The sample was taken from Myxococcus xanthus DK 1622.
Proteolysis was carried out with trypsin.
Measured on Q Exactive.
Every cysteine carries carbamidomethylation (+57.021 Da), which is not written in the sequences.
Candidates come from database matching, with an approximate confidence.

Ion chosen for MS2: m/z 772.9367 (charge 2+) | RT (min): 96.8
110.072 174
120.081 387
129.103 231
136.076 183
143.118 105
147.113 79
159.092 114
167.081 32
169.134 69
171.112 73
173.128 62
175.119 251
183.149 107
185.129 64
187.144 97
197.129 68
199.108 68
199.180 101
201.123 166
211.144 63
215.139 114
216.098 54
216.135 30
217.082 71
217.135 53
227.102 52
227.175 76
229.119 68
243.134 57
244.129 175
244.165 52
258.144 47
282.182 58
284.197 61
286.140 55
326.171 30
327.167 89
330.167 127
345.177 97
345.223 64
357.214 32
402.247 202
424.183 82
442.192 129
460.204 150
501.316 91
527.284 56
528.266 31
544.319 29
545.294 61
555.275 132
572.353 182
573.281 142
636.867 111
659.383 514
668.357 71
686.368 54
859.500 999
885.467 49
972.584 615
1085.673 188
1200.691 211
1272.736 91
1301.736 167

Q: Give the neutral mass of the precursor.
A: Evaluating 2 × (m/z − 1.00728) gives 1543.859 Da.

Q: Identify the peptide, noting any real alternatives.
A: SGVTDLLSLSAVGGLR - very high

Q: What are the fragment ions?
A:
859.500,y9
972.584,y10
659.383,y7
175.119,y1
1200.691,y12
402.247,y4
1085.673,y11
572.353,y6
244.129,b3
1301.736,y13
201.123,VT internal
460.204,b5
573.281,b6
555.275,b6-H2O
442.192,b5-H2O
330.167,TDL internal
143.118,AV-CO internal
199.180,LL-CO internal
345.177,b4
501.316,y5
327.167,b4-H2O
227.175,LL internal
171.112,AV internal
217.082,TD internal
668.357,b7-H2O
229.119,DL internal
345.223,y3
173.128,VT-CO internal
545.294,a6
686.368,b7
258.144,GVT internal
216.135,a3

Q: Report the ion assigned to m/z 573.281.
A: Ion b6 is the peak at m/z 573.281: the first 6 residues (SGVTDL), charge 1+.

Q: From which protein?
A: S-methyl-5'-thioadenosine phosphorylase (mtaP, Q1CYL3), residues 81 to 96.

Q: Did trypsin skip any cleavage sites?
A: Missed sites: 0.